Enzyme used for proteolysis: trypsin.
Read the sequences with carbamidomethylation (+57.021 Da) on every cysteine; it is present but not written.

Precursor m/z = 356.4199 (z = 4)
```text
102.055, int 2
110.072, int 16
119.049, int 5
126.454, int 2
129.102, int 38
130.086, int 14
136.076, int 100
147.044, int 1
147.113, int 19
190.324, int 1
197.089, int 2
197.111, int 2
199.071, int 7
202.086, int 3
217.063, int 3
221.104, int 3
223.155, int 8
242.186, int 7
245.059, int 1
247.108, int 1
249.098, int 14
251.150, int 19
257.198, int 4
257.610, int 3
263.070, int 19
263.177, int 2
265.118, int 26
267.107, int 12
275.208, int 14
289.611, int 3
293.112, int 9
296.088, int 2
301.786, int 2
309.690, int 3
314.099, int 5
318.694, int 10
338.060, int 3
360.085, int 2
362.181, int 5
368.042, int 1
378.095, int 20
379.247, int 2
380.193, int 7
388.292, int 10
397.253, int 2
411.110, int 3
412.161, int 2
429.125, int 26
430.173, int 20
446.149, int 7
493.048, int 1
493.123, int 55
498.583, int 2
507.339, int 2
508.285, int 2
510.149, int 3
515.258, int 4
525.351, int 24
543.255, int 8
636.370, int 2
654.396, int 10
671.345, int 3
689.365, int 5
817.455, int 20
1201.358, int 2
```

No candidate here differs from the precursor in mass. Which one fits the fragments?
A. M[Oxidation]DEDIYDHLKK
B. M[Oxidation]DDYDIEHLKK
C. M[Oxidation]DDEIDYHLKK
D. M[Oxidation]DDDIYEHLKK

Select D (M[Oxidation]DDDIYEHLKK). b and y ions matched: 6 for A, 8 for B, 7 for C and 10 for D.

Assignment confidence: near certain, 99%
Peak identities:
- E immonium, 102.055
- H immonium, 110.072
- y1-18, 129.102
- y1-17, 130.086
- Y immonium, 136.076
- y1, 147.113
- b2-64, 199.071
- internal HL-28, 223.155
- internal LK, 242.186
- b2-18, 245.059
- internal EH-18, 249.098
- internal HL, 251.150
- y2-18, 257.198
- b2, 263.070
- y4(2+), 263.177
- internal YE-28, 265.118
- internal EH, 267.107
- y2, 275.208
- internal YE, 293.112
- b3-64, 314.099
- y5-18(2+), 318.694
- b3-18, 360.085
- internal EHL-18, 362.181
- b3, 378.095
- internal HLK, 379.247
- internal EHL, 380.193
- y3, 388.292
- internal YEH-18, 412.161
- b4-64, 429.125
- internal YEH, 430.173
- b4, 493.123
- y4-18, 507.339
- internal EHLK, 508.285
- y4, 525.351
- internal IYEH, 543.255
- y5, 654.396
- y6, 817.455